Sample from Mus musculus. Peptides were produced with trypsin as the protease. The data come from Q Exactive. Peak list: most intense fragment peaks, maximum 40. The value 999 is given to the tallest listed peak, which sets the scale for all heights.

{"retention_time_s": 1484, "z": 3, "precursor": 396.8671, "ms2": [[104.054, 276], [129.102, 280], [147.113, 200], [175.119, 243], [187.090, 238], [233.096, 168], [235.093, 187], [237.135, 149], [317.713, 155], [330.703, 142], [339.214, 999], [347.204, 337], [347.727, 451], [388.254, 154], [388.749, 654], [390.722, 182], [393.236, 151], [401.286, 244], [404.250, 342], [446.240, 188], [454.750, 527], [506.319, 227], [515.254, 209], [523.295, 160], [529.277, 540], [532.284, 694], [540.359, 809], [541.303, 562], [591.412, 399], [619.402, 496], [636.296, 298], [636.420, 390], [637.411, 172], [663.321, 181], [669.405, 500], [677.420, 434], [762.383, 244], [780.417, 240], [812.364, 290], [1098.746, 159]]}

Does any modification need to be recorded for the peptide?
Nope.

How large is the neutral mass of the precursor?
1187.579 Da; that is (m/z − 1.00728) times 3.

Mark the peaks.
147.113 is y1 +K; 404.250 is y4 +SAV; 669.405 is y6 +KH; 529.277 is y9^2 +MEQ; 129.102 is y1-18; 523.295 is y5-18; 390.722 is y7-17^2; 454.750 is y8-18^2; 235.093 is a2; 104.054 is imm. M

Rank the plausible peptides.
MMEQKHSAVK
Estimated confidence: very high
Close rivals: none

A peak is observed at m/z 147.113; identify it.
Peak at m/z 147.113, assigned y1: the last residue (K), charge 1+.

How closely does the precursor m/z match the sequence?
Taking 396.8670 as the calculated m/z, the error equals +0.3 ppm.

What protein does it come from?
Dihydrolipoyl dehydrogenase, mitochondrial (Dld, O08749), residues 123 to 132.